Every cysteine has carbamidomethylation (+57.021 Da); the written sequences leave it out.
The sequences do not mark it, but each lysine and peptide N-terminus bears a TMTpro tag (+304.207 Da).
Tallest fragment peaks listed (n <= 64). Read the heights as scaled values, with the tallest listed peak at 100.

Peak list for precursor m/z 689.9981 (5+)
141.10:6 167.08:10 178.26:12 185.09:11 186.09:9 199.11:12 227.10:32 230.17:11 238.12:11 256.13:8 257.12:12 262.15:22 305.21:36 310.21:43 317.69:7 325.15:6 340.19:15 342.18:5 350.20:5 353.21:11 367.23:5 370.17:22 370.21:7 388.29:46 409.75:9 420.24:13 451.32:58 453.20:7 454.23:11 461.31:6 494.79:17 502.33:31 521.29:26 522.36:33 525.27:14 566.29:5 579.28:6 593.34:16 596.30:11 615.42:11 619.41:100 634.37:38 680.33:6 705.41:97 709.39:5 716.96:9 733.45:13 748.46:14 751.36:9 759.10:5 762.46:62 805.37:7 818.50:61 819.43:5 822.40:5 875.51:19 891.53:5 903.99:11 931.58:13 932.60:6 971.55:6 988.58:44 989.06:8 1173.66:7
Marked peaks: 451.32 y1, 522.36 y2, 619.41 y3, 310.21 y3^2, 733.45 y4, 367.23 y4^2, 988.58 y7, 494.79 y7^2, 420.24 b1, 521.29 b2, 634.37 b3, 705.41 b4, 818.50 b5, 931.58 b6, 762.46 b8^2, 875.51 b10^2, 971.55 y7-NH3, 167.08 int PS-H2O, 185.09 int PS, 186.09 int NA, 199.11 int PE-CO, 227.10 int PE, 238.12 int PSA-H2O, 256.13 int PSA, 257.12 int NAA, 340.19 int PEL, 370.17 int PSAN, 370.21 int LNAA, 453.20 int PEPE, 454.23 int PELN, 525.27 int PELNA, 566.29 int PEPEL, 593.34 int CK, 596.30 int PELNAA, 680.33 int PEPELN, 819.43 int CKPE, 305.21 whole tag
Peptide candidates:
#1 DTIALLCKPEPELNAAIPSANPAK (99%)
PTMs: only the fixed ones
Chemical formula: C135[13C]21H260N32[15N]6O45S
Error: +2.0 ppm
Bond coverage: 13 of 23
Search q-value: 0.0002
Source protein: Programmed cell death 6-interacting protein (Pdcd6ip, Q9WU78)
Protein positions: 518-541
Protein's organism: Mus musculus
Observed mass: 3444.954 Da
Order taken from the database: C7-K8, P9-E10, P11-I17, P18-A20

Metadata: Source species: Mus musculus. Sample conditions: material: heart. For digestion, trypsin was used. Note that the data were acquired on Orbitrap Fusion Lumos with HCD fragmentation.